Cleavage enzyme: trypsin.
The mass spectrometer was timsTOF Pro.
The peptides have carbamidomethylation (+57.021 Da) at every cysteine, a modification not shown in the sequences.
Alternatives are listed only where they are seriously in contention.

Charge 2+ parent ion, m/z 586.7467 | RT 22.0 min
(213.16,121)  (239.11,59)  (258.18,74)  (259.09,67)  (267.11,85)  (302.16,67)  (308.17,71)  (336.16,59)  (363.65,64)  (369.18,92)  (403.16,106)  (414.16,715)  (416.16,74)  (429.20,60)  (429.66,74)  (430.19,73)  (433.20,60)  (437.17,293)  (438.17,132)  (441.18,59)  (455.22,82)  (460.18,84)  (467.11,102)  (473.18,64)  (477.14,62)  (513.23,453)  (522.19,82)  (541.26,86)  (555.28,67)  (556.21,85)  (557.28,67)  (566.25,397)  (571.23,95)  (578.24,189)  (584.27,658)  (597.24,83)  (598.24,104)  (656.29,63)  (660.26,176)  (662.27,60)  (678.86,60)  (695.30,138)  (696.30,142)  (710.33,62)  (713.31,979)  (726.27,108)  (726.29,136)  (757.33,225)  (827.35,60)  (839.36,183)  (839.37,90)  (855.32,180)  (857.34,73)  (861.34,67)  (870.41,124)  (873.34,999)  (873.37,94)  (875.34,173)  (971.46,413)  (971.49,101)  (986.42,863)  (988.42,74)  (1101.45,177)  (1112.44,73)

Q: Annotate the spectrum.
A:
y3: 414.16
y4: 513.23
y5: 584.27
y6: 713.31
y7: 873.34
y7^2: 437.17
y8: 986.42
y9: 1101.45
b4: 460.18
b6: 660.26
y2-18: 259.09
y5-18: 566.25
y6-18: 695.30
y7-18: 855.32
b5-18: 571.23
parent-17^2: 578.24
int HE-28: 239.11
int HE: 267.11
int AVH: 308.17
int LCE: 403.16

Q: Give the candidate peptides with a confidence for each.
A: ADLCEAVHEE
Posterior probability: 0.99
Close rivals: n/a

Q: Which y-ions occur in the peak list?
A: y3, y4, y5, y6, y7, y8 and y9.

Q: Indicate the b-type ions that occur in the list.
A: b4 and b6.

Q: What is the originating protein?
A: Integration host factor subunit alpha (ihfA, B8H546), residues 9 to 18.

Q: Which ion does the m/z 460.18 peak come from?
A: Assignment for m/z 460.18: b4, i.e. the first 4 residues (ADLC), charge 1+.